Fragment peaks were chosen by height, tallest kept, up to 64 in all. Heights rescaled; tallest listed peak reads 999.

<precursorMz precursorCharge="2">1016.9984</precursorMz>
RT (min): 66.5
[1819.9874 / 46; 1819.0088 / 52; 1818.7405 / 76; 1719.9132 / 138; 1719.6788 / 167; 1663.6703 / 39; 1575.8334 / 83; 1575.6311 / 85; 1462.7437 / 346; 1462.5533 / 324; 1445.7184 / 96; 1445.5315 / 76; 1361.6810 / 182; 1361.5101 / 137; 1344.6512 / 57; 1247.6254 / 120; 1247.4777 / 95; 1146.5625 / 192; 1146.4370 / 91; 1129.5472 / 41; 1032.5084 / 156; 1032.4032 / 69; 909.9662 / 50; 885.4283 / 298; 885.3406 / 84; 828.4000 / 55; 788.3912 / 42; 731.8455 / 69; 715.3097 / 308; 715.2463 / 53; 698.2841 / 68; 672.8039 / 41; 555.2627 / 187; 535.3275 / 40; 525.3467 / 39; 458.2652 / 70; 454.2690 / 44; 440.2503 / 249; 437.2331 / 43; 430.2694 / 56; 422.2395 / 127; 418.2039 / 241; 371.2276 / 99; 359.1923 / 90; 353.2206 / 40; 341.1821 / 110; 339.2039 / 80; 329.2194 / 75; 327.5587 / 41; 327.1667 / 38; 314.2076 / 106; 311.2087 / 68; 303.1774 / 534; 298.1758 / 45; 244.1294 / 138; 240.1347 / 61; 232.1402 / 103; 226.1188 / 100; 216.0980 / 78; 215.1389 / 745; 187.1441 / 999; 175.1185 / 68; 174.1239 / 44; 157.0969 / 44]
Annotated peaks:
157.0969: internal VG
175.1185: y1
187.1441: a2
215.1389: b2
216.0980: internal TN
226.1188: internal VGS-H2O
232.1402: y2
244.1294: internal VGS
303.1774: y3
314.2076: b3
353.2206: b4-H2O
359.1923: internal GSIT
371.2276: b4
418.2039: y4
440.2503: b5-H2O
458.2652: b5
555.2627: y5
Hits:
1. TIVGSITNTNFGIC(cam)HDAGR (99%)
Modified residues: carbamidomethylation on C14; Molecular formula: C85H137N27O29S; Monoisotopic mass: 2031.9796 Da; Matched intensity: 46%; Source protein: Colipase (CLPS, P04118); Protein's organism: Homo sapiens; Neutral mass: 2031.982 Da

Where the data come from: This one is from Homo sapiens. Sample details: clinical group: histologically normal; time: adult; material: pancreas; extract: SDS-PAGE gel protein fractionation; method: gel fractionation, LTQ Orbitrap Elite; fraction: 23. enzyme=trypsin. Peptide fragmentation: HCD.